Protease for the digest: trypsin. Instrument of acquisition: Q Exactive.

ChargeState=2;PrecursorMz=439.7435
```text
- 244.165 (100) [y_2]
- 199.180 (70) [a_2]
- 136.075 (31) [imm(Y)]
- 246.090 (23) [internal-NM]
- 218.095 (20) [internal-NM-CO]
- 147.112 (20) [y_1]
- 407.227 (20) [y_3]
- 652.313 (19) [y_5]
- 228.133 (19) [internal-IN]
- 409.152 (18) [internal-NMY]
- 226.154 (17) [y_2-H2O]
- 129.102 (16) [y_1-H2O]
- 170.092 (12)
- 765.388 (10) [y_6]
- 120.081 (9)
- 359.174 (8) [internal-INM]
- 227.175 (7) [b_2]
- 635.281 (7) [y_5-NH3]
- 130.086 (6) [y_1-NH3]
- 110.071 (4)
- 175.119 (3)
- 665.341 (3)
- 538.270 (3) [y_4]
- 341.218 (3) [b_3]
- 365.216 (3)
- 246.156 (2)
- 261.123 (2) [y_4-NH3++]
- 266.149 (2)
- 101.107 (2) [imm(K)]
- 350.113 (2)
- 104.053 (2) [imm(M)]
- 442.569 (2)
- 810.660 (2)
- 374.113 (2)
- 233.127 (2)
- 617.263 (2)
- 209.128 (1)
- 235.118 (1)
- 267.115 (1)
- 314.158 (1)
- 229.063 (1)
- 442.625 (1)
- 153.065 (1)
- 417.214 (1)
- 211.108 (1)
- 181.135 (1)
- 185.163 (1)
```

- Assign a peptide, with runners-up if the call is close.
  LINMYPK (0.99)

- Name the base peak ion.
  The peak at m/z 244.165 is the ion y_2, which here means the last 2 residues (PK), charge 1+.

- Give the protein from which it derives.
  D-lactate dehydrogenase (HMPREF9195_01426, A0AA87NM46, Treponema medium), residues 285 to 291.

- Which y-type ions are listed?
  y1, y2, y3, y4, y5 and y6.